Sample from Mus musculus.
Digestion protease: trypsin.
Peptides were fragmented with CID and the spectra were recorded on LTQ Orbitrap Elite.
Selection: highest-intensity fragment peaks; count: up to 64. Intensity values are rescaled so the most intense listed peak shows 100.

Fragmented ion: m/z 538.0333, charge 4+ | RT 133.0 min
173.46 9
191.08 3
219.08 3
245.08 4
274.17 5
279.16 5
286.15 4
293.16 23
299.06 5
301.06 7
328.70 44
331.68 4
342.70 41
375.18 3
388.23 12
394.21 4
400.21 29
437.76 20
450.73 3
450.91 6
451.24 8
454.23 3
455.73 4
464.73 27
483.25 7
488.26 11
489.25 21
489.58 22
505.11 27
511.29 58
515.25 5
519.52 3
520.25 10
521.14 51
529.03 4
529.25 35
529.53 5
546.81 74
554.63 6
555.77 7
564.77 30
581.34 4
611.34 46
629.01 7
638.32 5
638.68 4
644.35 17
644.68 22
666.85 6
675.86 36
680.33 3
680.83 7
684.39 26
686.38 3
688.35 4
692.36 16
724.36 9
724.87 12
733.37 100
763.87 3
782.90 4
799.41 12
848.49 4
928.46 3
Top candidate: SMRLPVDEEAFVIDFKPR
Estimated confidence: 0.99
Elemental formula: C97H153N25O28S | Error: +0.2 ppm | Share of listed intensity explained: 76% | Backbone bonds with an ion: 13 of 17 | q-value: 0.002 | Protein match: Peptidyl-glycine alpha-amidating monooxygenase (Pam, P97467) | Protein's organism: Mus musculus | Observed mass: 2148.104 Da
Interpreted peaks:
| m/z | ion |
|---|---|
| 733.37 | y12++ |
| 546.81 | y9++ |
| 511.29 | y8++ |
| 611.34 | y10++ |
| 342.70 | b6++ |
| 675.86 | y11++ |
| 529.25 | b9++ |
| 564.77 | b10++ |
| 400.21 | b7++ |
| 464.73 | b8++ |
| 684.39 | b6 |
| 293.16 | b5++ |
| 644.68 | y16+++ iso1 |
| 489.58 | y12+++ iso1 |
| 489.25 | y12+++ |
| 437.76 | y7++ |
| 644.35 | y16+++ |
| 388.23 | y6++ |
| 799.41 | b7 |
| 724.87 | y12-H2O++ iso1 |
| 488.26 | b4 |
| 520.25 | b9-H2O++ |
| 724.36 | y12-H2O++ |
| 451.24 | y11+++ iso1 |
| 555.77 | b10-H2O++ |
| 450.91 | y11+++ |
| 666.85 | y11-H2O++ |
| 554.63 | y14+++ |
| 274.17 | y4++ |
| 455.73 | b8-H2O++ |
| 782.90 | y13++ |
| 331.68 | y5++ |
| 245.08 | internal-DE |
| 928.46 | b8 |
| 191.08 | a2 |
| 375.18 | b3 |
| 219.08 | b2 |